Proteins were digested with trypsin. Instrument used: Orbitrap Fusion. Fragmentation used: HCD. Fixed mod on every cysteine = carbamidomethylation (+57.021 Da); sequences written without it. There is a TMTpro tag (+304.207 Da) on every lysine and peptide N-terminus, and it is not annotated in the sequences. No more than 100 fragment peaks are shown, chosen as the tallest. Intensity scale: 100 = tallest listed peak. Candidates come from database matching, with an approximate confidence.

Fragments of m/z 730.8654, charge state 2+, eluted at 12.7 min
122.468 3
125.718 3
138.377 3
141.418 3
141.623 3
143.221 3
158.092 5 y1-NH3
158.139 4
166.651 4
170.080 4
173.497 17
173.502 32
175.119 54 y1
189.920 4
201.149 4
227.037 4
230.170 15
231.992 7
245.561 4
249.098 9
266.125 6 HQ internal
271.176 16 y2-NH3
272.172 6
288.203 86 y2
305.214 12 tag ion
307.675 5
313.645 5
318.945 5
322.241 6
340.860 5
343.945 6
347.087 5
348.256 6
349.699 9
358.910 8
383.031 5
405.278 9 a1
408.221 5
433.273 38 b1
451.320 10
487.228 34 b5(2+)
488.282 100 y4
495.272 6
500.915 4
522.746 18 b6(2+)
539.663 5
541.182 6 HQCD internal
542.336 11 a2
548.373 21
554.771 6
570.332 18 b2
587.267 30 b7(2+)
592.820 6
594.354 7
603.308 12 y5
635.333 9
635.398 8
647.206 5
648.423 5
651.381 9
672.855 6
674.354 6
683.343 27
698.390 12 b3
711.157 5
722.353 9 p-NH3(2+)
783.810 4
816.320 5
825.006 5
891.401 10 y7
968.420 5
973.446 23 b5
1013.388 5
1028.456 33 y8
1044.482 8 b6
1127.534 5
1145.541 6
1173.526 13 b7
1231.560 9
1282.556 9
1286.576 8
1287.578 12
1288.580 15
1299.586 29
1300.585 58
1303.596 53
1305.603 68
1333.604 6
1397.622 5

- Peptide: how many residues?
  The peptide has 9 residues.

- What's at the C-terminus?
  Residue: arginine (R).

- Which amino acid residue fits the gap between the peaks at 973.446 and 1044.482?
  The observed gap, 71.036, agrees with the residue mass of alanine (A), 71.037.

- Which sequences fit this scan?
  QHQCDAELR
Est. probability: 99%